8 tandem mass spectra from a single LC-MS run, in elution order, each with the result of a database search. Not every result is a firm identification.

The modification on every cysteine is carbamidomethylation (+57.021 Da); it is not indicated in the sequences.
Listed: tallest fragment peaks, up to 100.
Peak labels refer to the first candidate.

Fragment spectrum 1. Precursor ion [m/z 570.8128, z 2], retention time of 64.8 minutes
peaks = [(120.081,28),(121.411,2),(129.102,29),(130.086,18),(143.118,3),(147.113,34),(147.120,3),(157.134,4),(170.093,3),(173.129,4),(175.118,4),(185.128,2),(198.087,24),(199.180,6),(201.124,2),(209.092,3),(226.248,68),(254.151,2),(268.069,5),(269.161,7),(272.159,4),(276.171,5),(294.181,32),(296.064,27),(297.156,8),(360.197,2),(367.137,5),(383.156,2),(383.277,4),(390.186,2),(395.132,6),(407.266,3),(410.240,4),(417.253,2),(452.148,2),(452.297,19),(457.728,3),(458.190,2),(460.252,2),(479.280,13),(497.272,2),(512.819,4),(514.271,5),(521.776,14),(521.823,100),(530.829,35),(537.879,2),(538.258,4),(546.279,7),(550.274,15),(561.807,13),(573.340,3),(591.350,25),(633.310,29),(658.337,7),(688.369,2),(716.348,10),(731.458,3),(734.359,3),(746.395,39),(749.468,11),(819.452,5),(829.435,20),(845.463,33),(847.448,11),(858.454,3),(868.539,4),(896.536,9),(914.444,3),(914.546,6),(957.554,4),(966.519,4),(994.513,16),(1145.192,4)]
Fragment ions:
120.08	imm(F)
129.10	y1-H2O
130.09	y1-NH3
147.11	y1
173.13	SL-CO internal
199.18	a2
201.12	SL internal
276.17	y2-H2O
294.18	y2
383.28	b3
407.27	y3
452.30	b4-H3PO4
457.73	y7^2
514.27	y8^2
521.82	precursor-H3PO4^2
550.27	b4
561.81	precursor-H2O^2
573.34	y5-H2O
591.35	y5
716.35	b6-H2O
734.36	b6
749.47	b7-H3PO4
819.45	a7
829.44	b7-H2O
847.45	b7
896.54	b8-H3PO4
914.44	y7
966.52	a8
994.51	b8
Best match: LLRS(ph)PSLFK
Reliability: 99%
Backbone bonds with an ion: 7 of 8

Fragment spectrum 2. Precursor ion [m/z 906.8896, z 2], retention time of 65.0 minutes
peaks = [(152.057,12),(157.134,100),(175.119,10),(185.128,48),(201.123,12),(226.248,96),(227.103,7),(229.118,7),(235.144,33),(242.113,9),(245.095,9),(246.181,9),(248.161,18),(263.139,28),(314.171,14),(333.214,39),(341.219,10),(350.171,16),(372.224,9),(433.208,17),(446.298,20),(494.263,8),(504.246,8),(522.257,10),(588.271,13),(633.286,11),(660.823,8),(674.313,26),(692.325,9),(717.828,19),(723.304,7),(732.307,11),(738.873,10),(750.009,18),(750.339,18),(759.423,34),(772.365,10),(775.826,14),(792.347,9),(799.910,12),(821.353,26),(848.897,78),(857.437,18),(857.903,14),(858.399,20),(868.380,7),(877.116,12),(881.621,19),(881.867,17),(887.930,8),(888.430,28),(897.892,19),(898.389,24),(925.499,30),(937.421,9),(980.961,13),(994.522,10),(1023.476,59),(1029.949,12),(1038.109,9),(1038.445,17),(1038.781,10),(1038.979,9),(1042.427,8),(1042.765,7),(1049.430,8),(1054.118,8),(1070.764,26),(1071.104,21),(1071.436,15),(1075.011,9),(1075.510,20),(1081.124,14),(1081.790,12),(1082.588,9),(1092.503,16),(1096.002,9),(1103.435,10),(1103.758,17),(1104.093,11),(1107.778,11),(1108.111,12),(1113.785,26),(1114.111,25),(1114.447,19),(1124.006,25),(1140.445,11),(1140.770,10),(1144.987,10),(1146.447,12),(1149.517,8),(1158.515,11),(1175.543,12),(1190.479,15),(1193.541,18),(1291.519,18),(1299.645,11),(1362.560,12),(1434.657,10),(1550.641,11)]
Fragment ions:
235.14	a2
246.18	y2
263.14	b2
333.21	y3
350.17	b3
433.21	b4-H2O
446.30	y4
494.26	a5
504.25	b5-H2O
522.26	b5
692.33	b7-H3PO4
723.30	y13-H2O^2
732.31	y13^2
759.42	y7
775.83	y14^2
857.90	precursor-H3PO4^2
858.40	precursor-H3PO4^2 isotope
897.89	precursor-H2O^2
898.39	precursor-H2O^2 isotope
925.50	y9-H3PO4
1023.48	y9
1092.50	y10-H3PO4
1190.48	y10
1193.54	y11-H3PO4
1291.52	y11
1362.56	y12
1550.64	y14
Best match: VYSTATS(ph)PS(ph)PSEISVK
Reliability: 50%
Close rivals: VYSTATS(ph)PS(ph)PSELSVK, 50%
Mass alone cannot separate the I and L versions.

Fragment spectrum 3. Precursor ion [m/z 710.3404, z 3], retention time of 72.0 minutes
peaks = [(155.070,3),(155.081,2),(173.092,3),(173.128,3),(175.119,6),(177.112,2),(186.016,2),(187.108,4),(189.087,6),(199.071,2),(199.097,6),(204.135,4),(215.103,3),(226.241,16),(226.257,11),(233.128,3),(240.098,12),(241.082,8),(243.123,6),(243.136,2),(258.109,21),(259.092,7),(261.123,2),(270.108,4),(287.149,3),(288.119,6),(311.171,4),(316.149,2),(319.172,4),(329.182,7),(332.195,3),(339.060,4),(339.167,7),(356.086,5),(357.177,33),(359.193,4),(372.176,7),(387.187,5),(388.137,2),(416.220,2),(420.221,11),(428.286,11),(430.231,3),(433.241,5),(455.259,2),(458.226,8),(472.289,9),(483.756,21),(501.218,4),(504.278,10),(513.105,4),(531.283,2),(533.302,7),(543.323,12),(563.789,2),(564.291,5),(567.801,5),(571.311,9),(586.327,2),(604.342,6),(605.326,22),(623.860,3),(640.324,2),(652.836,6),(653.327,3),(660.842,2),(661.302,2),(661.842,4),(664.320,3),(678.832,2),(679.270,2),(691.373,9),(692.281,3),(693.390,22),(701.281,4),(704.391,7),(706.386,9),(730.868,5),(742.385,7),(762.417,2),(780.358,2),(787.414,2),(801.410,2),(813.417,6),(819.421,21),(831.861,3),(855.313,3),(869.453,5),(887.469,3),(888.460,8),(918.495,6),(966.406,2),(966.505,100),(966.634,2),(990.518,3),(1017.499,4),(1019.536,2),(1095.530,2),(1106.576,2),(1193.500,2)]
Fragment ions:
155.08	b2-H2O
173.09	b2
187.11	y2-NH3
204.14	y2
270.11	b3-H2O
288.12	b3
316.15	TDV internal
332.20	y3
359.19	a4
387.19	b4
416.22	y4-NH3
430.23	a5
433.24	y4
458.23	b5
504.28	y5
571.31	b6
605.33	y6
640.32	b7-H3PO4
704.39	y7
730.87	y15-H3PO4^2
787.41	y16-H3PO4^2
801.41	y8-H2O
819.42	y8
918.50	y9
1019.54	y10
1106.58	y11
1193.50	b12-H2O
Best match: ATDVAIS(ph)PTSSTVDVTATQGK
Reliability: 85%
Close rivals: ATDVAISPTS(ph)STVDVTATQGK, 10%
Localization is not certain.
Backbone bonds with an ion: 15 of 20

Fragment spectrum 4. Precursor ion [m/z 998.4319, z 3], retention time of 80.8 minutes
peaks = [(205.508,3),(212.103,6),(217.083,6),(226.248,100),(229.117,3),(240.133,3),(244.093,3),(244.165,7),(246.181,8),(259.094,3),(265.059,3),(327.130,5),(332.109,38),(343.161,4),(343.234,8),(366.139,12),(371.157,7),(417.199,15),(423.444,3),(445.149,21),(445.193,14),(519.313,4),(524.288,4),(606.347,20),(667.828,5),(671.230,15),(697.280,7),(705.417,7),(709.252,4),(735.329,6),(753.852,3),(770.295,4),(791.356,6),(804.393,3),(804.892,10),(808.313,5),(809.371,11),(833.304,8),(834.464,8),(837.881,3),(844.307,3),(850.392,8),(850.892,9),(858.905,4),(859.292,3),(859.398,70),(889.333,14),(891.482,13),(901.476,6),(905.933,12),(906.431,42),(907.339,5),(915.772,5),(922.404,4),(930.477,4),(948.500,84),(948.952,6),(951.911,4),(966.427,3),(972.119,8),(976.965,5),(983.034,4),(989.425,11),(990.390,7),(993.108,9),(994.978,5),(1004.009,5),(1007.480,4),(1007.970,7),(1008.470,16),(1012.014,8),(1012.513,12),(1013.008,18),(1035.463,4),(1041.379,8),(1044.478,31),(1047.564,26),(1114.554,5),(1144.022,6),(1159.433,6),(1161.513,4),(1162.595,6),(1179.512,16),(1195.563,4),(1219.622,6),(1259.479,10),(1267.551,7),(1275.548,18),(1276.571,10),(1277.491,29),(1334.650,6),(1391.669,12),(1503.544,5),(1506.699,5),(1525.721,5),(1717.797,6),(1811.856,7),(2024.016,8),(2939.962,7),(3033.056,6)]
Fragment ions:
217.08	b2
244.09	GGE internal
246.18	y2
327.13	PND internal
332.11	b3
343.16	TPSG internal
371.16	PSGE internal
417.20	a4
445.19	b4
519.31	y5
524.29	y11^2
606.35	y6
705.42	y7
709.25	b6
809.37	b8-H3PO4
834.46	y8
850.39	y18-NH3^2
850.89	y18-NH3^2 isotope
858.91	y18^2
889.33	b8-H2O
891.48	y9
906.43	b9-H3PO4
907.34	b8
930.48	y10-H2O
948.50	y10
1035.46	y22-NH3^2
1047.56	y11
1162.60	y12
1179.51	b12-H3PO4
1219.62	y13
1259.48	b12-H2O
1276.57	b13-H3PO4
1277.49	b12
Best match: TDDLPS(ph)PTPSGEPNDGNGDVGGEVSSSVVK
Reliability: 95%
Backbone bonds with an ion: 16 of 29

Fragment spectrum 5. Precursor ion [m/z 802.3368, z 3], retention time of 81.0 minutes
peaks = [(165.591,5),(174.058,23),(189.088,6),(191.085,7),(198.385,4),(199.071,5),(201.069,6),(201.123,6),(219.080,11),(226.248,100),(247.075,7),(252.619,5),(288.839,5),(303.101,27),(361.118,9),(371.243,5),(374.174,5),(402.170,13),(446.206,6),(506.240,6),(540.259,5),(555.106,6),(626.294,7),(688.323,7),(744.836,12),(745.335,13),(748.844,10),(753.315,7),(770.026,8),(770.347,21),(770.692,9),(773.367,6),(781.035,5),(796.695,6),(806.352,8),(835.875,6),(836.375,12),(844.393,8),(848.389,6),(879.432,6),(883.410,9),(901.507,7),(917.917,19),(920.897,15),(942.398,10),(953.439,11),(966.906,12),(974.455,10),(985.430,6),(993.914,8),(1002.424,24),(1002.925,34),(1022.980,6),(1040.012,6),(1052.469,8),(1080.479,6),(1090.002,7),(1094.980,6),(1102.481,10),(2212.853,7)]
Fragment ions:
174.06	b1
303.10	b2
374.17	a3
402.17	b3
748.84	y12^2
806.35	y13^2
920.90	y15^2
953.44	y16-H3PO4^2
993.91	y16-NH3^2
1002.42	y16^2
1002.93	y16^2 isotope
Best match: (ac)-MEVYNDDTEMRS(ph)PETQPIK
Reliability: 65%
Close rivals: (ac)-MEVYNDDTEMRSPET(ph)QPIK, 20%; (ac)-MEVYNDDT(ph)EMRSPETQPIK, 5%
Localization is not certain.

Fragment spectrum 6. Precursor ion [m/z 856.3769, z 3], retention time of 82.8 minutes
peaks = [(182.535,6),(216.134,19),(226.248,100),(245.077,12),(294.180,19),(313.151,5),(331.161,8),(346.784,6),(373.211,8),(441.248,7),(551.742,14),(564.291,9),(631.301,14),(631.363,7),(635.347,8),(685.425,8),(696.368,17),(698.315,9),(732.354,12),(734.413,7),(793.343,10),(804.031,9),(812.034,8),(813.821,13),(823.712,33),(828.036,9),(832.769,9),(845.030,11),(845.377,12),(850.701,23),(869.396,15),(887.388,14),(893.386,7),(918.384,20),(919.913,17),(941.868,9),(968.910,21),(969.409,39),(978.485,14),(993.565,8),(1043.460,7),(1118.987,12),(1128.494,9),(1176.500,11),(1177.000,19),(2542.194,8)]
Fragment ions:
216.13	b2
294.18	y2
313.15	b3-H2O
331.16	b3
441.25	y3
631.30	b6
696.37	y6
732.35	b7
823.71	precursor-H3PO4^3
850.70	precursor-NH3^3
869.40	y16-H3PO4^2
887.39	b17-H3PO4^2
918.38	y16^2
919.91	y17-H3PO4^2
968.91	y17^2
969.41	y17^2 isotope
1118.99	y20^2
1176.50	y21^2
1177.00	y21^2 isotope
Best match: SKDSNVTPDDDVSGMRS(ph)PSAFFK
Reliability: 55%
Close rivals: SKDSNVTPDDDVS(ph)GMRSPSAFFK, 35%
Localization is not certain.

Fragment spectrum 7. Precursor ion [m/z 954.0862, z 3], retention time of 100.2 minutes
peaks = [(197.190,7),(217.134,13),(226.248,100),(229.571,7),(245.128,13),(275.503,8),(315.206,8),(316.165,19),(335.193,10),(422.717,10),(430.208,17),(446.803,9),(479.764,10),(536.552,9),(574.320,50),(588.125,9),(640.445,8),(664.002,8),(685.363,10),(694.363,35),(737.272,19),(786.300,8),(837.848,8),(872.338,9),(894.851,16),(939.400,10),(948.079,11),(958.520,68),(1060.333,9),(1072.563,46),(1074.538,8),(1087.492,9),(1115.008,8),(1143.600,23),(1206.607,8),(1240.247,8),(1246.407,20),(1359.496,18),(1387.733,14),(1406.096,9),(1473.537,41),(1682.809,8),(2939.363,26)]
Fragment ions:
217.13	PF-CO internal
245.13	PF internal
316.17	PFA internal
335.19	y3
430.21	NPFA internal
479.76	y10^2
574.32	y6
685.36	y14-H2O^2
694.36	y14^2
737.27	b12^2
894.85	b15^2
948.08	precursor-H2O^3
958.52	y10
1060.33	b8
1072.56	y11
1143.60	y12
1246.41	b10
1359.50	b11
1387.73	y14
1473.54	b12
Best match: Y(ph)QSHSFDDGEINPFANPTSVPAATSK
Reliability: 80%

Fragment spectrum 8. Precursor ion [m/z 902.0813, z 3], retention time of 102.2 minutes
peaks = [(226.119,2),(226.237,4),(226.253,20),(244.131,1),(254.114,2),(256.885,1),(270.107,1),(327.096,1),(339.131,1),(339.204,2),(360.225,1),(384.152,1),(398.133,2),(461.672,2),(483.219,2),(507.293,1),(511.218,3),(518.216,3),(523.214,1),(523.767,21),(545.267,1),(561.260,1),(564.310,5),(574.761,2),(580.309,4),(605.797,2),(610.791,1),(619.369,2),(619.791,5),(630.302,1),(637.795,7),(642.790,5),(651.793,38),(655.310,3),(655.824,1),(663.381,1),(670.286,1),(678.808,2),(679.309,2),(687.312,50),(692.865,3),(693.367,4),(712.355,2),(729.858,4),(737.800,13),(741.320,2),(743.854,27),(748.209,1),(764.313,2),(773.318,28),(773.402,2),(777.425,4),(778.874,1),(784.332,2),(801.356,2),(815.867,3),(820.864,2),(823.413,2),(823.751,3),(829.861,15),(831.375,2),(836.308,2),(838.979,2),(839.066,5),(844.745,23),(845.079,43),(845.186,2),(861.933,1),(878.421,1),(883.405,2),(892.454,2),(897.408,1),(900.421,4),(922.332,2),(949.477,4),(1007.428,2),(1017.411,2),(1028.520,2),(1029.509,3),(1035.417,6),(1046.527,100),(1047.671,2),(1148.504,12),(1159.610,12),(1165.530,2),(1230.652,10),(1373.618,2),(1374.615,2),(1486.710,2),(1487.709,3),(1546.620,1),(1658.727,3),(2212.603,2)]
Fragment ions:
461.67	b7^2
511.22	EFFS internal
518.22	b8^2
523.77	y9^2
561.26	y5-NH3
574.76	b9^2
778.87	y13^2
820.86	b13-H2O^2
829.86	b13^2
922.33	b7
949.48	y8
1007.43	a8
1017.41	b8-H2O
1028.52	y9-H2O
1029.51	y9-NH3
1035.42	b8
1046.53	y9
1148.50	b9
1658.73	b13
Best match: MHS(ph)MQVQLLEFFSPSRQNTSTR
Reliability: 60%

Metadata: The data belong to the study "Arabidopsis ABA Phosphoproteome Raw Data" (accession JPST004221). The biological source of the sample is Arabidopsis thaliana. For digestion, trypsin was used. Spectra were acquired by HCD fragmentation; the instrument was Q Exactive.